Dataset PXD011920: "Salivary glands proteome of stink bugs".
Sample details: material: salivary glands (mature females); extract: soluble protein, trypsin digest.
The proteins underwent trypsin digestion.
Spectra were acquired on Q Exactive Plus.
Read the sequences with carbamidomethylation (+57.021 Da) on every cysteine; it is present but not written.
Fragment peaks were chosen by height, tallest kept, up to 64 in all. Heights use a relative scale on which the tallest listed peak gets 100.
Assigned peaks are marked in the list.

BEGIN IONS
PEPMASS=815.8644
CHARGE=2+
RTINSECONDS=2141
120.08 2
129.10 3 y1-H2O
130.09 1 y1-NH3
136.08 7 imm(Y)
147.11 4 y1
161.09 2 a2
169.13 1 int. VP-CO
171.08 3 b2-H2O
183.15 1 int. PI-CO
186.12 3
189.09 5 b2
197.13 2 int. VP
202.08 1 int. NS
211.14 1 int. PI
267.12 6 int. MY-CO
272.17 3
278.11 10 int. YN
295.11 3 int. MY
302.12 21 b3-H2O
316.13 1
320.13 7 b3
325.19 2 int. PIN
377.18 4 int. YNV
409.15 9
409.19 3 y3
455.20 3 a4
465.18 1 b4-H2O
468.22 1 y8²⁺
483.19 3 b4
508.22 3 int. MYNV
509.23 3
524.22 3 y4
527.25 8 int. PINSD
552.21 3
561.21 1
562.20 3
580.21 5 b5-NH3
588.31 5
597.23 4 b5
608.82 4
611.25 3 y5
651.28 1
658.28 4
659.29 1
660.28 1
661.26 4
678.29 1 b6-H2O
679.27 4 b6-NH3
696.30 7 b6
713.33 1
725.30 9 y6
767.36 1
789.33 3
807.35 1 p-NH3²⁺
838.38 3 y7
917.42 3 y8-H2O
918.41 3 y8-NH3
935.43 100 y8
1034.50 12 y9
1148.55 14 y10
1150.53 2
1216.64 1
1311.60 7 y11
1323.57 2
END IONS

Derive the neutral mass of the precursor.
1629.714 Da, i.e. (m/z − 1.00728) × 2.

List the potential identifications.
1. STMYNVPINSDMMK 99%

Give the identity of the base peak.
The ion at m/z 935.43 is y8, corresponding to the last 8 residues (PINSDMMK), charge 1+.

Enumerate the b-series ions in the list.
b2, b3, b4, b5 and b6.